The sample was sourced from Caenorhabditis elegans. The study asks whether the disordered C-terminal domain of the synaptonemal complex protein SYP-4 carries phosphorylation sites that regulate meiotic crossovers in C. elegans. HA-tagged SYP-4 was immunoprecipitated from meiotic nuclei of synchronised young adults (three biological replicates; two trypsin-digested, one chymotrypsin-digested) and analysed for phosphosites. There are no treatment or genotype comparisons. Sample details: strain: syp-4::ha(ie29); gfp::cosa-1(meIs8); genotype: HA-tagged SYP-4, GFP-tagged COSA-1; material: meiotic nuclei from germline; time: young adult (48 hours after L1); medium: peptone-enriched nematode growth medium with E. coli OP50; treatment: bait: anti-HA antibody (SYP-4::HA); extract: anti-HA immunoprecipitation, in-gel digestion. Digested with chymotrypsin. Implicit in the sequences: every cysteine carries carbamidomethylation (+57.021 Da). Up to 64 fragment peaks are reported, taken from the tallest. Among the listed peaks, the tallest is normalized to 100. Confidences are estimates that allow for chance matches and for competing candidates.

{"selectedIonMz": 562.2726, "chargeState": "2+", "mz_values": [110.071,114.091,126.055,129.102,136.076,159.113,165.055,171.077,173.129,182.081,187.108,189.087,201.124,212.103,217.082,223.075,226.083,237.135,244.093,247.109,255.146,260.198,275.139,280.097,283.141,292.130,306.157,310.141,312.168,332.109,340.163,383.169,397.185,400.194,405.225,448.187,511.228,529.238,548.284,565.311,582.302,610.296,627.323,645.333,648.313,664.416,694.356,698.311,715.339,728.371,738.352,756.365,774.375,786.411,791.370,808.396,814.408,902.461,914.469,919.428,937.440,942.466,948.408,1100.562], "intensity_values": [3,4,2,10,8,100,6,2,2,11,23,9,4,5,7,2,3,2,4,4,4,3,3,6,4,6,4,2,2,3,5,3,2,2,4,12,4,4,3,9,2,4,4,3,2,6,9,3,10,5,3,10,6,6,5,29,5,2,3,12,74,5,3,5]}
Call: SVENERVQY
ID confidence: firm, 99%
Next best: none in contention
Chemical formula: C47H74N14O18 | Calculated mass: 1122.5306 Da | Bond coverage: 7 of 8 | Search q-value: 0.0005 | From protein: Importin subunit alpha-2 (ima-2, P91276) | Protein's organism: Caenorhabditis elegans | Observed mass: 1122.531 Da
Fragment assignments: immonium Y 136.08, a2 159.11, y1 182.08, b2 187.11, internal-EN-H2O 226.08, internal-EN 244.09, y2-H2O 292.13, y2 310.14, internal-NER 400.19, internal-ENER 529.24, y4-NH3 548.28, y4 565.31, y5 694.36, b6-NH3 698.31, b6 715.34, a7 786.41, y6-NH3 791.37, y6 808.40, b7 814.41, a8 914.47, y7-H2O 919.43, y7 937.44, b8 942.47